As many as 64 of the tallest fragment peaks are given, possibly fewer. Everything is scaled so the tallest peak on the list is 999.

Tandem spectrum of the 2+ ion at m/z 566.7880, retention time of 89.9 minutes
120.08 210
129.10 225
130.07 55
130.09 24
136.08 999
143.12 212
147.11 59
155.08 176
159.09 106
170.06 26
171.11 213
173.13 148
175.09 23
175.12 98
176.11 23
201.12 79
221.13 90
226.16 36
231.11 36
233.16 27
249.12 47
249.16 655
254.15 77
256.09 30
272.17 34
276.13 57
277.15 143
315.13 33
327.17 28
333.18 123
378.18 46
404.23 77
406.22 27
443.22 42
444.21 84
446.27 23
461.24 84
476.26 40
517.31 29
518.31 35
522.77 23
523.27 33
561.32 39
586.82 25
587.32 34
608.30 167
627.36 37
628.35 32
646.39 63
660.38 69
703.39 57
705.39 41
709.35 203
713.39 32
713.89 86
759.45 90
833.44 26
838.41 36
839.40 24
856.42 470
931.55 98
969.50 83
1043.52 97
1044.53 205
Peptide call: YLFTFQGEK (near certain)
PTMs: none
Formula: C55H77N11O15
Monoisotopic mass: 1131.5601 Da
Precursor mass error: +1.2 ppm
Matched intensity: 59%
Backbone bonds with an ion: 7 of 8
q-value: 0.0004
Protein: Exostosin-like 3 (EXTL3, O43909)
Protein's organism: Homo sapiens
Peak annotations: 120.08 -> imm F, 129.10 -> y1-H2O, 130.09 -> y1-NH3, 136.08 -> imm Y, 147.11 -> y1, 221.13 -> int. FT-CO, 231.11 -> int. FT-H2O, 249.12 -> int. FT, 249.16 -> a2, 276.13 -> int. FQ, 277.15 -> b2, 315.13 -> int. QGE, 333.18 -> y3, 443.22 -> y4-H2O, 444.21 -> y4-NH3, 461.24 -> y4, 608.30 -> y5, 709.35 -> y6, 838.41 -> y7-H2O, 839.40 -> b7-H2O, 856.42 -> y7, 969.50 -> y8

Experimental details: Sample source (organism): Homo sapiens. Sample conditions: strain: HEK 293 Jump In T-REx; material: cells; genotype: overexpression of strep-HA-tagged SLC15A3; treatment: doxycycline induction; dose: 1 µg/mL doxycycline; time: 24 h induction; medium: high-glucose DMEM with 10% FBS; extract: StrepTactin affinity purification. Proteins were proteolysed with trypsin. The instrument in this experiment was Q Exactive; ions were fragmented by HCD.